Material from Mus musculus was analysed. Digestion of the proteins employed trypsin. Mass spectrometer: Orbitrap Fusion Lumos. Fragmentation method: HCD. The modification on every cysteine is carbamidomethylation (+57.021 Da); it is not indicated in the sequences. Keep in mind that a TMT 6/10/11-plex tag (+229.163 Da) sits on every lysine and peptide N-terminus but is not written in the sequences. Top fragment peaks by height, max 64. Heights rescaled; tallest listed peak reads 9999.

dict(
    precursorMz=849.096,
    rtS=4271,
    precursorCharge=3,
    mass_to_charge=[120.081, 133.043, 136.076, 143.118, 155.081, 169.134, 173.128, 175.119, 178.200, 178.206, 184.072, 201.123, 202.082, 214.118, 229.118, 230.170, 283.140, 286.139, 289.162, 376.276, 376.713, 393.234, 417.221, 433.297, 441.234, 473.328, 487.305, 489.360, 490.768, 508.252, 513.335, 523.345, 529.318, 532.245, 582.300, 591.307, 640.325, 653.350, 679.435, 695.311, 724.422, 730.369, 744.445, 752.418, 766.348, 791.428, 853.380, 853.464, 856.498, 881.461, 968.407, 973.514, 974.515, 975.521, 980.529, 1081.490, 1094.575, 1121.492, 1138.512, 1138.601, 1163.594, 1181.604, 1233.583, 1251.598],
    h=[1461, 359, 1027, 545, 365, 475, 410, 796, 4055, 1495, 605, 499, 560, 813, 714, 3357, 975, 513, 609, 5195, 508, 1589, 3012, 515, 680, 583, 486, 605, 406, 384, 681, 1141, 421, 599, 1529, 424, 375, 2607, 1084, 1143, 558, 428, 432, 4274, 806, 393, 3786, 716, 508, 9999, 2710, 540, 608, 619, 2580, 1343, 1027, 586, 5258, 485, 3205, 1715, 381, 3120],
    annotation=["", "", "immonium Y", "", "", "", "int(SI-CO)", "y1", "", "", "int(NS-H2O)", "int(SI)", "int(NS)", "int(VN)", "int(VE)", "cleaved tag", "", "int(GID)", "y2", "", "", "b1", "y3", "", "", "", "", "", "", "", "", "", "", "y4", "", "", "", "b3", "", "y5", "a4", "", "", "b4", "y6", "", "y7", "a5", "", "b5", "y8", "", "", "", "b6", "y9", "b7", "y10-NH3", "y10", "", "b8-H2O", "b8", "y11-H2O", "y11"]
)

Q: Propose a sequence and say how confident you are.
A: YPYVEVNSILGIDSAYDQNR (0.99)

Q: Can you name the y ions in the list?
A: y1, y2, y3, y4, y5, y6, y7, y8, y9, y10 and y11.

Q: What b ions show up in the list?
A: b1, b3, b4, b5, b6, b7 and b8.

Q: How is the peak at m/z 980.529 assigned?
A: m/z 980.529 is assigned as b6, that is, the first 6 residues (YPYVEV), charge 1+.